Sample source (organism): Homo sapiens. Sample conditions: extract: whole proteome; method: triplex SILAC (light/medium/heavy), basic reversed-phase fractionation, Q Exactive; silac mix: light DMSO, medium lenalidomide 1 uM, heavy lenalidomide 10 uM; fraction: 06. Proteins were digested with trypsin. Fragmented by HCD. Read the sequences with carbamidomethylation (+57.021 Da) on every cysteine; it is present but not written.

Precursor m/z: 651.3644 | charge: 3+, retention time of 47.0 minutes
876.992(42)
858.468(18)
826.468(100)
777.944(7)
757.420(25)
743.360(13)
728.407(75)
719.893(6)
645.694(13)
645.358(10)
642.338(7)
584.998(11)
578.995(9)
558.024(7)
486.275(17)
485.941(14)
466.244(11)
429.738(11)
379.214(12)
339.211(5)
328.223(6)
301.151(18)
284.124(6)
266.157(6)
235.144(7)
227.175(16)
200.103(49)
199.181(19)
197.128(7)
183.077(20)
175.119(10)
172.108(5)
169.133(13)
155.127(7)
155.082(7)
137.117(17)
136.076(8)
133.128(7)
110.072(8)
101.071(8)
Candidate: AQTPVPGKGPFGREELLR [very likely]
Mods: none
Monoisotopic mass: 1951.0639 Da
Matched intensity: 67%
Backbone bonds with an ion: 5 of 17
From protein: Rho guanine nucleotide exchange factor 2 (ARHGEF2, Q92974)
Location: 453-470
Organism: Homo sapiens
Observed mass: 1951.071 Da
Order not fixed by the main ion series: A1-Q2, P6-L17
Interpreted peaks:
876.992(42) y(16)++
858.468(18) ?
826.468(100) y(15)++
777.944(7) y(14)++
757.420(25) ?
743.360(13) ?
728.407(75) y(13)++
719.893(6) y(13)-NH3++
645.694(13) parent-H2O+++ M+1
645.358(10) parent-H2O+++
642.338(7) ?
584.998(11) y(16)+++
578.995(9) ?
558.024(7) ?
486.275(17) ?
485.941(14) ?
466.244(11) ?
429.738(11) ?
379.214(12) ?
339.211(5) ?
328.223(6) ?
301.151(18) b(3)
284.124(6) b(3)-NH3
266.157(6) ?
235.144(7) ?
227.175(16) internal-LL
200.103(49) b(2)
199.181(19) internal-LL-CO
197.128(7) internal-PV
183.077(20) b(2)-NH3
175.119(10) y(1)
172.108(5) a(2)
169.133(13) internal-PV-CO
155.127(7) ?
155.082(7) internal-PG
137.117(17) ?
136.076(8) ?
133.128(7) ?
110.072(8) ?
101.071(8) imm Q